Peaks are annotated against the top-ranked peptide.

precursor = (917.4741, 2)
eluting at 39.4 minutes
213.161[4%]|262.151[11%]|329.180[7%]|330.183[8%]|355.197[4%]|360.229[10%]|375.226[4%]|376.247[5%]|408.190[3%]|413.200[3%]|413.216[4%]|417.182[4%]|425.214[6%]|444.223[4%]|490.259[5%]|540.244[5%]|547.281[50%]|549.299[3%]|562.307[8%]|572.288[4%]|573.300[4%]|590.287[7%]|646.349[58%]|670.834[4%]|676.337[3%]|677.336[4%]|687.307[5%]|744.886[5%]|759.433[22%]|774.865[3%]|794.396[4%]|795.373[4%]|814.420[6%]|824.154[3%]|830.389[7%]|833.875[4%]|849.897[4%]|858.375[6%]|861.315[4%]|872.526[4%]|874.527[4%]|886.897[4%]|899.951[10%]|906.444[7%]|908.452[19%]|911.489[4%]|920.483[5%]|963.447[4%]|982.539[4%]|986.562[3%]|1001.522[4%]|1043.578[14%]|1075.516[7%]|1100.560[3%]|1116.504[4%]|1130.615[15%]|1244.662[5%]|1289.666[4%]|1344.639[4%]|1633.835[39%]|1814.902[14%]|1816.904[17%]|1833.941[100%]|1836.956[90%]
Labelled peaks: 262.151: y2 +SR, 490.259: y4 +DI, 547.281: y5 +G, 646.349: y6 +V, 759.433: y7 +L, 872.526: y8 +L, 986.562: y9 +N, 1043.578: y10 +G, 1130.615: y11 +S, 1244.662: y12 +N, 1633.835: y16, 329.180: b3 +SIQ, 590.287: b6 +GGF, 1075.516: b11, 744.886: y15-NH3 2+, 425.214: b5-H2O, 572.288: b6-H2O, 687.307: b7-NH3, 830.389: b9-H2O, 1833.941: prec
Putative peptide: SIQGGFNSGNLLVGDISR
Match probability: 99%
Other contenders: n/a
Mods: none
Chemical formula: C78H128N24O27
Mass error: -2.4 ppm
Matched intensity: 54%
Backbone bonds with an ion: 12 of 17
From protein: Vitamin B12 receptor (CCNA_01826, A0A0H3C7I0)
Protein's organism: Caulobacter vibrioides
Neutral mass: 1832.934 Da
Cleavage: one end was not made by the enzyme
Order not shown by the fragments: S1-I2, G4-F6, D15-I16, S17-R18

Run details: In terms of species, the sample is from Caulobacter vibrioides NA1000. Experimental condition: strain: NA1000; material: whole cells. Peptides were produced with trypsin as the protease. Instrument of acquisition: timsTOF Pro.